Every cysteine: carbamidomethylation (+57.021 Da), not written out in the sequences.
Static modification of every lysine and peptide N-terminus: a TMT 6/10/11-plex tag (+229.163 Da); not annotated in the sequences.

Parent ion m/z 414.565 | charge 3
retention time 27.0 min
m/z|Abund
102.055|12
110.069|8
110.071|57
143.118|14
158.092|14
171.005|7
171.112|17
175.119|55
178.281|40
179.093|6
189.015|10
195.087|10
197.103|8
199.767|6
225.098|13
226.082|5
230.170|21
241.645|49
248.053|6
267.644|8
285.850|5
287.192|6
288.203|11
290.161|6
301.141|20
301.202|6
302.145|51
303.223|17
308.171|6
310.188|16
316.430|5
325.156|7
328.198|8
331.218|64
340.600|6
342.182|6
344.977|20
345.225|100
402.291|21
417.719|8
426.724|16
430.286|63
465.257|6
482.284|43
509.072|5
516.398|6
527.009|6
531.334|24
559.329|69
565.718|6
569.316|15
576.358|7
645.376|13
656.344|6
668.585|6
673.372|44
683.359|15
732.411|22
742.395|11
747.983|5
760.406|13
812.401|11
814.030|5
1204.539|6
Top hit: TVENSHGLR
Posterior probability: 0.99
Matched intensity: 73%; Bond coverage: 8 of 8; Measured neutral mass: 1240.673 Da; Residues whose order the peaks leave open: none
Identified fragments:
y1 175.119
y2 288.203
y3 345.225
y4 482.284
y4^2+ 241.645
y5 569.316
y6 683.359
y6^2+ 342.182
y7 812.401
b1 331.218
b2 430.286
b3 559.329
b4 673.372
b5 760.406
y1-17 158.092
y3-17 328.198
y4-17 465.257
b4-17 656.344
b5-18 742.395
a1 303.223
a2 402.291
a3 531.334
a4 645.376
a5 732.411
internal-GL-28 143.118
internal-GL 171.112
internal-HG 195.087
internal-SH-28 197.103
internal-SH 225.098
internal-HGL 308.171
imm(E) 102.055
imm(H) 110.071
tag ion 230.170

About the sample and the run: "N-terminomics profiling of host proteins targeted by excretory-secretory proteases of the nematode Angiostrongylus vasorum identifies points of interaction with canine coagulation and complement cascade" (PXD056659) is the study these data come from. Species in the dataset: Canis lupus familiaris and Angiostrongylus vasorum. The sample: material: serum; health: healthy; tmt channels: Angiostrongylus vasorum ESP-treated and PBS control, 5 dogs each; extract: post-polymer N-terminal peptides (TAILS). Proteolytic enzyme: trypsin. Spectra were acquired by HCD fragmentation; the instrument was Orbitrap Fusion Lumos.